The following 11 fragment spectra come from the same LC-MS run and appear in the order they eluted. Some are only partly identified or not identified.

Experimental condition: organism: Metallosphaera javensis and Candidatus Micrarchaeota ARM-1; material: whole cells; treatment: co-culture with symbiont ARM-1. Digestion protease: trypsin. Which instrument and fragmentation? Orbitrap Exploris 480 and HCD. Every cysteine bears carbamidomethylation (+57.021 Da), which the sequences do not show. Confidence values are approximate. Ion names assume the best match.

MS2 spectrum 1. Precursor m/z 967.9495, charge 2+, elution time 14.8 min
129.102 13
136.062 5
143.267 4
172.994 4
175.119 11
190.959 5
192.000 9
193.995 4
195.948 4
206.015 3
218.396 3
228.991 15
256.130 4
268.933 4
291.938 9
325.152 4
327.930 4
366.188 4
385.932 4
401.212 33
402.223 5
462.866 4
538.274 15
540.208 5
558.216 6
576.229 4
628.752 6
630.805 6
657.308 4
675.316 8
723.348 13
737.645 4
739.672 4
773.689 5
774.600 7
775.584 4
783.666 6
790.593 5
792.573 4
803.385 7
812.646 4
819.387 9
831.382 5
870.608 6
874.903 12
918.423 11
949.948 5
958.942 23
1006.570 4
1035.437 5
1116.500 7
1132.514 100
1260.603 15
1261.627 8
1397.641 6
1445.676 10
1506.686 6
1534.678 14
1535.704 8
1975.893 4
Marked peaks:
m/z 175.12: y1
m/z 256.13: b3-H2O
m/z 401.21: y3
m/z 538.27: y4
m/z 630.81: y11 2+
m/z 657.31: y12-H2O 2+
m/z 723.35: y14 2+
m/z 803.39: b9
m/z 819.39: y7
m/z 831.38: y16 2+
m/z 874.90: y17 2+
m/z 918.42: y18 2+
m/z 958.94: parent-H2O 2+
m/z 1116.50: b12
m/z 1132.51: y10
m/z 1260.60: y11
m/z 1397.64: b15
m/z 1445.68: y14
m/z 1506.69: a16
m/z 1534.68: b16
Suggested sequence: VSSSEGGAKPSEGSHHPER
Estimated confidence: 98%

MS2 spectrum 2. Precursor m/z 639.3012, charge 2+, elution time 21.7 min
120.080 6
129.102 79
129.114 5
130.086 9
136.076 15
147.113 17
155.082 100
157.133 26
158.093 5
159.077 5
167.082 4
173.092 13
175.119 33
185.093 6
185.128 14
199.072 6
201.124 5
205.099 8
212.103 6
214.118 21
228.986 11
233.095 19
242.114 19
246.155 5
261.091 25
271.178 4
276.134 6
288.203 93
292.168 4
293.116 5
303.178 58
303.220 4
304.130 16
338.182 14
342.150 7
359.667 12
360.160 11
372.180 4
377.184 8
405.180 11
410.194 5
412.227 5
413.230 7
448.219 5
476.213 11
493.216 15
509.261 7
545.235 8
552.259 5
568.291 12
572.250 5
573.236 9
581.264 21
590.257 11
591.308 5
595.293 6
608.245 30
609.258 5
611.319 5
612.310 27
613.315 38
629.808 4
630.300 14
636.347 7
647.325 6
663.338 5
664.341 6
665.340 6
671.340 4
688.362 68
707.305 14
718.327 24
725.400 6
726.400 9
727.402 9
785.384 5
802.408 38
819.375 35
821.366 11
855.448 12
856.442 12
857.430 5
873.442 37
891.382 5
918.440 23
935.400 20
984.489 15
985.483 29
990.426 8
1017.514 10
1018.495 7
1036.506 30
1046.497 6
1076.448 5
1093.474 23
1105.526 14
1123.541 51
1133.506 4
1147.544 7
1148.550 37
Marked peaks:
m/z 129.11: immonium R
m/z 157.13: a2
m/z 158.09: y1-NH3
m/z 175.12: y1
m/z 185.13: b2
m/z 246.16: y2
m/z 493.22: y4
m/z 608.25: y5
m/z 630.30: parent-H2O 2+
m/z 707.31: y6
m/z 785.38: b8
m/z 821.37: y7
m/z 935.40: y8
m/z 1076.45: y10-NH3
m/z 1093.47: y10
Suggested sequence: ALGTNNVDSCAR
Estimated confidence: 90%

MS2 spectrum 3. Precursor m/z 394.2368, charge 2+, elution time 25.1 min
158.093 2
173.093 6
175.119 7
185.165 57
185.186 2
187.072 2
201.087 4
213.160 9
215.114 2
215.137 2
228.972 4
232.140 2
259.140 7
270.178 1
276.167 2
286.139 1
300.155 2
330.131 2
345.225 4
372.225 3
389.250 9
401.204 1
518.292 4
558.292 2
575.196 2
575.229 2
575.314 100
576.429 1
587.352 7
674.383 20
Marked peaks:
m/z 158.09: y1-NH3
m/z 175.12: y1
m/z 185.17: a2
m/z 187.07: internal GE
m/z 213.16: b2
m/z 215.14: internal IT
m/z 259.14: y2-NH3
m/z 270.18: b3
m/z 276.17: y2
m/z 286.14: internal VGE
m/z 300.16: internal GEI
m/z 372.23: y3-NH3
m/z 389.25: y3
m/z 401.20: internal GEIT
m/z 518.29: y4
m/z 558.29: y5-NH3
m/z 575.31: y5
m/z 674.38: y6
Suggested sequence: LVGEITR
Estimated confidence: 95%

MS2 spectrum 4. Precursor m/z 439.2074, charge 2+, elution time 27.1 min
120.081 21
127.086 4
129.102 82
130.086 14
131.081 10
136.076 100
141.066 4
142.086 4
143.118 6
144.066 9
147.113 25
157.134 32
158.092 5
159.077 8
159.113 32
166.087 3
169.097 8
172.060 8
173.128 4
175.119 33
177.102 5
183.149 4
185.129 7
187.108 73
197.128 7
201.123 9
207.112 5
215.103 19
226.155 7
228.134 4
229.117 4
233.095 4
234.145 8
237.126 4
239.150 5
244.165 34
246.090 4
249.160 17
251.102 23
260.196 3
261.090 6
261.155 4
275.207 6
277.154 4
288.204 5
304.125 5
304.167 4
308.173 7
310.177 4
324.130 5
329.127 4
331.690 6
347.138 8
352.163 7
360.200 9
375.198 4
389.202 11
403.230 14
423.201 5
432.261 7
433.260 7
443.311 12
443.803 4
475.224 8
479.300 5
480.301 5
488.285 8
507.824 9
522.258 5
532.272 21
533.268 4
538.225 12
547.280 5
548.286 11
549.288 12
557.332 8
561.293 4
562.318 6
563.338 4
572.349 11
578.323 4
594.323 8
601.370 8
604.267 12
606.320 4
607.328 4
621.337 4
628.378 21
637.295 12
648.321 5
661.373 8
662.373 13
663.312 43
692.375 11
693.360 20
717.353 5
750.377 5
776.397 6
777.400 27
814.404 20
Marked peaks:
m/z 158.09: y1-NH3
m/z 175.12: y1
m/z 187.11: a2
m/z 215.10: b2
m/z 403.23: y3
m/z 532.27: y4
m/z 663.31: y5
Suggested sequence: DVMEVER
Estimated confidence: 80%
Close rivals: anything else 20%

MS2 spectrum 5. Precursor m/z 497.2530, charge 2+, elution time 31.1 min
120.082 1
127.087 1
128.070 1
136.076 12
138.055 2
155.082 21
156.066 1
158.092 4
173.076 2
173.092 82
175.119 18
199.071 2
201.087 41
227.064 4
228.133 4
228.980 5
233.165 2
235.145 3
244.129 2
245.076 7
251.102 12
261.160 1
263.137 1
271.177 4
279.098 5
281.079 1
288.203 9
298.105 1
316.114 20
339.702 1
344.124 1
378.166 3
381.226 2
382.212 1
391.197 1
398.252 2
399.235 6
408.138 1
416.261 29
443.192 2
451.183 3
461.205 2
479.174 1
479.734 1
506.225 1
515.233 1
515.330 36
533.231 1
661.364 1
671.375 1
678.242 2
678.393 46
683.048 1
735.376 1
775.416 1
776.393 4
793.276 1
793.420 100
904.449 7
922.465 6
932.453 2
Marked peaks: none
Suggested sequence: no confident match

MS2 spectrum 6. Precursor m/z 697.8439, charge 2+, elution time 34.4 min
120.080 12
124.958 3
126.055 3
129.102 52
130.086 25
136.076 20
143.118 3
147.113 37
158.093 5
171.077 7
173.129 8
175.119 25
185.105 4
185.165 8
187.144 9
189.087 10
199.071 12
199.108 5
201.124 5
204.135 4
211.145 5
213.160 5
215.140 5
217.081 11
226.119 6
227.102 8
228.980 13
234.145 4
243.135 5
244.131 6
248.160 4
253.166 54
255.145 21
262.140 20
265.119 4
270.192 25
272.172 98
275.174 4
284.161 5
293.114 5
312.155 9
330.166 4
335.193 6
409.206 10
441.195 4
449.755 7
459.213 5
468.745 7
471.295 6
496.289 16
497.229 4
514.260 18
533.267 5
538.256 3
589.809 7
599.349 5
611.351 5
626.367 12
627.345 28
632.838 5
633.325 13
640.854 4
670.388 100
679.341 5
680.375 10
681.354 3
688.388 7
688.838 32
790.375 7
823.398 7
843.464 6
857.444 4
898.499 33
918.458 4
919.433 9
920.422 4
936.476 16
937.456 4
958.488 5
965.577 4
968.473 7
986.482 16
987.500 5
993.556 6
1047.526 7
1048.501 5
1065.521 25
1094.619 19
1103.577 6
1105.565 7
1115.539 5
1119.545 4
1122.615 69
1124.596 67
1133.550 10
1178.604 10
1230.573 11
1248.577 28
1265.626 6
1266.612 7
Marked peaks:
m/z 120.08: immonium F
m/z 129.10: y1-H2O
m/z 130.09: y1-NH3
m/z 147.11: y1
m/z 244.13: y2-H2O
m/z 262.14: y2
m/z 409.21: y3
m/z 497.23: y8-H2O 2+
m/z 538.26: y4
m/z 688.84: parent-H2O 2+
m/z 823.40: y6
m/z 857.44: b7
m/z 958.49: a8
m/z 968.47: b8-H2O
m/z 986.48: b8
m/z 1115.54: b9-H2O
m/z 1133.55: b9
m/z 1230.57: b10-H2O
m/z 1248.58: b10
m/z 1266.61: y10
Suggested sequence: QVRMGEREFDK
Estimated confidence: 75%
Close rivals: anything else 25%

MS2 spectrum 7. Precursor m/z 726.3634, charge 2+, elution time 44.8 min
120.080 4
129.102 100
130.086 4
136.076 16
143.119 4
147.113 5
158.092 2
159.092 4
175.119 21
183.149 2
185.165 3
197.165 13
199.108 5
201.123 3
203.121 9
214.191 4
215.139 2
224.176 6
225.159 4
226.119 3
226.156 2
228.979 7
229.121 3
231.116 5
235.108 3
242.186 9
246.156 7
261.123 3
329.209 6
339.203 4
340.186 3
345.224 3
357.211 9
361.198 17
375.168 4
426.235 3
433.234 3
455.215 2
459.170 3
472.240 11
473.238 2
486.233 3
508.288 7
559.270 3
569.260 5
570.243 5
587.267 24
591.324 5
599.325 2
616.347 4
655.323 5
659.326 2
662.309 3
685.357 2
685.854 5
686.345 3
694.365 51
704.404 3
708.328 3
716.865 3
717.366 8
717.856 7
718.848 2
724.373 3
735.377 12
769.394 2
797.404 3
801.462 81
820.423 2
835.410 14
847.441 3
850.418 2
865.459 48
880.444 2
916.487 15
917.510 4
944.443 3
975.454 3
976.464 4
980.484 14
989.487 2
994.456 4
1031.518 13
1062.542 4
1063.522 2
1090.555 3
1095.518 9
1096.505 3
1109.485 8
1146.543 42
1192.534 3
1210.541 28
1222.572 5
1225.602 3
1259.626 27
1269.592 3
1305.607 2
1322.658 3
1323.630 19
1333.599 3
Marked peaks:
m/z 129.10: y1-H2O
m/z 130.09: y1-NH3
m/z 136.08: immonium Y
m/z 147.11: y1
m/z 214.19: a2
m/z 224.18: b2-H2O
m/z 225.16: b2-NH3
m/z 242.19: b2
m/z 339.20: b3-H2O
m/z 340.19: b3-NH3
m/z 357.21: b3
m/z 426.24: b4-H2O
m/z 662.31: y11 2+
m/z 694.37: y5
m/z 717.37: parent-H2O 2+
m/z 717.86: parent-NH3 2+
m/z 1095.52: y9
m/z 1192.53: y10-H2O
m/z 1210.54: y10
m/z 1305.61: b11
m/z 1323.63: y11
Suggested sequence: KLDSQGEYNRNK
Estimated confidence: 75%
Close rivals: anything else 25%

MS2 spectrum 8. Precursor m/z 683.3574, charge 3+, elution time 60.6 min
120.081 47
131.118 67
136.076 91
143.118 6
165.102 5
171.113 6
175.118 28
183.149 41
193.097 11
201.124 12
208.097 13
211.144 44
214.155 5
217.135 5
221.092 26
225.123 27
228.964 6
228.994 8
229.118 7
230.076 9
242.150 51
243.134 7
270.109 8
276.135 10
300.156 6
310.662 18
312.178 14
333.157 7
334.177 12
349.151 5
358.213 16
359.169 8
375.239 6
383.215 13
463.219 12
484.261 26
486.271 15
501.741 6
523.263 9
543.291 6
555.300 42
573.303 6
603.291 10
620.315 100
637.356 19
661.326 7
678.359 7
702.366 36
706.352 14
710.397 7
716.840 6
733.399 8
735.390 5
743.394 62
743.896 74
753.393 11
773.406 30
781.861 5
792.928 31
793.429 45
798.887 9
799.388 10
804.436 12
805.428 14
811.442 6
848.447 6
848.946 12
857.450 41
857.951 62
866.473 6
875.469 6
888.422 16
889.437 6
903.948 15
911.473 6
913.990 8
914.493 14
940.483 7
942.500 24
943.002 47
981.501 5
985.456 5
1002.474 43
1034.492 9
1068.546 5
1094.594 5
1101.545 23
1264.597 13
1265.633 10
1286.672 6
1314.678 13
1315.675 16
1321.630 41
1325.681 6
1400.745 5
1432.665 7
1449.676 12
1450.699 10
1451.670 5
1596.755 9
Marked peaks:
m/z 120.08: immonium F
m/z 136.08: immonium Y
m/z 175.12: y1
m/z 312.18: y2
m/z 358.21: internal PLF
m/z 383.22: y3
m/z 484.26: y4
m/z 501.74: y9 2+
m/z 555.30: y5
m/z 702.37: y6
m/z 773.41: y7
m/z 985.46: y9-NH3
m/z 1002.47: y9
Suggested sequence: LAPLFDIYINDAFATAHR
Estimated confidence: 99%

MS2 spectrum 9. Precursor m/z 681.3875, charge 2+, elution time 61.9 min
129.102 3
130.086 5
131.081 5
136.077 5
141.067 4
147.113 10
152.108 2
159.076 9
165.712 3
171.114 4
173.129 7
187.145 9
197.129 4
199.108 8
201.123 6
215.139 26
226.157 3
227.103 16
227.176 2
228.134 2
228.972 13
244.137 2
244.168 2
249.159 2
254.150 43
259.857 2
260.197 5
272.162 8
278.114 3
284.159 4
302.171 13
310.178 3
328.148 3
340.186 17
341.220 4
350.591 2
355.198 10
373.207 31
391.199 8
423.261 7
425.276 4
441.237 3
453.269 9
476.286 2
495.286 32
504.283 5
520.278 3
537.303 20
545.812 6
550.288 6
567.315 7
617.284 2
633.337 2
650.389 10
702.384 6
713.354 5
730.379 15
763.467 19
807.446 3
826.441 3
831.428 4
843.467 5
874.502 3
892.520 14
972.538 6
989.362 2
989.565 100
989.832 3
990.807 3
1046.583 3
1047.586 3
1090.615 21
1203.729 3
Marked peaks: none
Suggested sequence: unassigned

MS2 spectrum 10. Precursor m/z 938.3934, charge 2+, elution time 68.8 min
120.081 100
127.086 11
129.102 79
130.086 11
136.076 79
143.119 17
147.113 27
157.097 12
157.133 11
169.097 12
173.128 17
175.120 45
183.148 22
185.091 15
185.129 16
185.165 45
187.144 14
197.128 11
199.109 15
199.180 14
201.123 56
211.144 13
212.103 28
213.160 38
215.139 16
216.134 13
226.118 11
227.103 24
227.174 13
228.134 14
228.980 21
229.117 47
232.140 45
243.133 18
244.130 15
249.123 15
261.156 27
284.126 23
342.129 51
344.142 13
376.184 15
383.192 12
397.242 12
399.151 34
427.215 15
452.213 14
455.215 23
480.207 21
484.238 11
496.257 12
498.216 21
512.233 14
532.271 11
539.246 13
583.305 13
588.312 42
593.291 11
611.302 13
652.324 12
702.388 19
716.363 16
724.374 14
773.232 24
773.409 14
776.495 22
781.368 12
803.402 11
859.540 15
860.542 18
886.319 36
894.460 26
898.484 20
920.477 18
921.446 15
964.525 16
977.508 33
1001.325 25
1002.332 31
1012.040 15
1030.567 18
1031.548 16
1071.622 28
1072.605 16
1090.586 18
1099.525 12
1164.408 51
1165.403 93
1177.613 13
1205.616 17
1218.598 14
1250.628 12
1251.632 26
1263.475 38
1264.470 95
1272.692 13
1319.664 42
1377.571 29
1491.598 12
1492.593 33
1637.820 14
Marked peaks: none
Suggested sequence: no peptide assigned

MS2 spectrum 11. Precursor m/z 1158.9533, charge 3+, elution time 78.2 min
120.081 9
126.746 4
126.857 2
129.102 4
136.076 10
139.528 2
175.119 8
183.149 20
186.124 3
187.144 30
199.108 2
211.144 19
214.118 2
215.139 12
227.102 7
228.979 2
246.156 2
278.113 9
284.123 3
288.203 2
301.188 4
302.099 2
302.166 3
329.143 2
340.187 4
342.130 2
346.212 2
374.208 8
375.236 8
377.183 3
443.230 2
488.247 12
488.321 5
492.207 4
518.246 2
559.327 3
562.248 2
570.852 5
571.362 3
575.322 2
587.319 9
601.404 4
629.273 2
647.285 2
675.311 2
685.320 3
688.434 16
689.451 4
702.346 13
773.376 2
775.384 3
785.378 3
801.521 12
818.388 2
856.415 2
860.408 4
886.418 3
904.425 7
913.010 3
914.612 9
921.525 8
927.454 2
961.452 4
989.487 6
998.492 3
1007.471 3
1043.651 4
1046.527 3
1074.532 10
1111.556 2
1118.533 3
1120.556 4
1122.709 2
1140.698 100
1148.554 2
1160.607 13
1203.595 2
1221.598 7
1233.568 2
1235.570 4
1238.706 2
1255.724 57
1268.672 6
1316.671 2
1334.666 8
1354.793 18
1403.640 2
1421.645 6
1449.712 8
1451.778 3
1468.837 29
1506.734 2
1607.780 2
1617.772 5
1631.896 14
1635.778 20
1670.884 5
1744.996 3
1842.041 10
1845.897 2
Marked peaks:
m/z 120.08: immonium F
m/z 136.08: immonium Y
m/z 175.12: y1
m/z 183.15: internal PL-CO
m/z 186.12: internal NV-CO
m/z 199.11: internal EP-CO
m/z 211.14: internal PL
m/z 214.12: internal NV
m/z 227.10: internal EP
m/z 278.11: internal YN
m/z 284.12: internal GEP
m/z 288.20: y2
m/z 302.10: internal DGE
m/z 329.14: internal NVD
m/z 340.19: internal EPL
m/z 342.13: internal DPE
m/z 374.21: internal PLY
m/z 375.24: y3
m/z 377.18: internal YNV
m/z 488.25: internal PLYN
m/z 488.32: y4
m/z 492.21: internal YNVD
m/z 570.85: y10 2+
m/z 587.32: internal PLYNV
m/z 601.40: y5
m/z 688.43: y6
m/z 702.35: internal PLYNVD
m/z 801.52: y7
m/z 913.01: y16-NH3 2+
m/z 914.61: y8
m/z 921.53: y16 2+
m/z 1043.65: y9
m/z 1140.70: y10
m/z 1238.71: y11-NH3
m/z 1255.72: y11
m/z 1354.79: y12
m/z 1468.84: y13
m/z 1631.90: y14
m/z 1745.00: y15
m/z 1842.04: y16
Suggested sequence: VLSTDEKEGLFLDGEPLYNVDPELLSLLSLR
Estimated confidence: 90%
Another precursor seems to contribute: AFMIISSLDDLLAAAPTPEDAR [z=2] - y2 246.16, y7 785.38, y8 856.42, y9 927.45, y10 998.49